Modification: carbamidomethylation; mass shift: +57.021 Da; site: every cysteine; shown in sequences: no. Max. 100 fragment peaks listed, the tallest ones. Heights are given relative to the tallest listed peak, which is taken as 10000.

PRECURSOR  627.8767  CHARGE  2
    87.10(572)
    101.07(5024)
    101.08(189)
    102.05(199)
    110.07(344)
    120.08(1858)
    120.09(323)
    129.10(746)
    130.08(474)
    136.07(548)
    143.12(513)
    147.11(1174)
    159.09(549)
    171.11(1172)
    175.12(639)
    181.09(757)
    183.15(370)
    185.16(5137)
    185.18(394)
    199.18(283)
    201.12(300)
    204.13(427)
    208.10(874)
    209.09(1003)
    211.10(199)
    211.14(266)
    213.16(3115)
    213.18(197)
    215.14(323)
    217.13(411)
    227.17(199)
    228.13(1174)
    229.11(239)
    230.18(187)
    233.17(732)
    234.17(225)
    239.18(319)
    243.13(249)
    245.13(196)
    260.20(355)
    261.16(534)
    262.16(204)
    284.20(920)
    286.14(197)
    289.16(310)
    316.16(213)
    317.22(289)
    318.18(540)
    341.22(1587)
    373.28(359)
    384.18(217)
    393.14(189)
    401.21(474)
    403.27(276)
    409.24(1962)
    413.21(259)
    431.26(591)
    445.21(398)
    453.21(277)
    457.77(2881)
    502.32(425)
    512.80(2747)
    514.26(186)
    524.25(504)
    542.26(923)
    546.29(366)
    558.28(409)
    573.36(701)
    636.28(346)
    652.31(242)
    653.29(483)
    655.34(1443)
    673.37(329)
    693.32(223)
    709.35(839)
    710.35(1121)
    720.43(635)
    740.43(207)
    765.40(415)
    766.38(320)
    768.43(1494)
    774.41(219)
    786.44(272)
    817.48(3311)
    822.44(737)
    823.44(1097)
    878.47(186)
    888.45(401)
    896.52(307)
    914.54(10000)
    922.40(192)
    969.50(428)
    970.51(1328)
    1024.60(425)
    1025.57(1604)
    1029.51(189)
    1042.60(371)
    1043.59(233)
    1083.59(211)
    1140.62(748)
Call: IVQPPFAELIK (confidence 99%)
Modifications: none | Theoretical neutral mass: 1253.7384 Da | Error: +0.4 ppm | Matched intensity: 55% | Protein match: tRNA (guanine-N(7)-)-methyltransferase (trmB, Q7N7H9) | Position in protein: 156-166 | Protein's organism: Photorhabdus laumondii | Neutral mass: 1253.739 Da | Order not shown by the fragments: I1-V2, I10-K11
Ion assignments: 101.07 Imm-Q, 102.05 Imm-E, 120.08 Imm-F, 129.10 y1-18, 199.18 int(LI-28), 213.16 b2, 215.14 int(EL-28), 217.13 int(PF-28), 227.17 int(LI), 228.13 int(VQ), 243.13 int(EL), 245.13 int(PF), 260.20 y2, 316.16 int(PFA), 341.22 b3, 373.28 y3, 409.24 y7^2, 413.21 int(PPFA), 445.21 int(PFAE), 457.77 y8^2, 502.32 y4, 512.80 y9-18^2, 542.26 int(PPFAE), 573.36 y5, 655.34 int(PPFAEL), 720.43 y6, 817.48 y7, 896.52 y8-18, 914.54 y8, 1025.57 y9-17, 1042.60 y9, 1043.59 y9+i
Likely co-fragmented peptide: IGLFLYDNLGK (2+), giving 147.11 y1, 171.11 b2, 204.13 y2, 284.20 b3, 317.22 y3, 431.26 b4, 546.29 y5, 709.35 y6, 822.44 b7, 969.50 y8

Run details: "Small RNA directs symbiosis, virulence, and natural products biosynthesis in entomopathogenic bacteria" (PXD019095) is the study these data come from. The biological material was derived from Photorhabdus laumondii. Proteolytic enzyme: trypsin. The instrument was Q Exactive.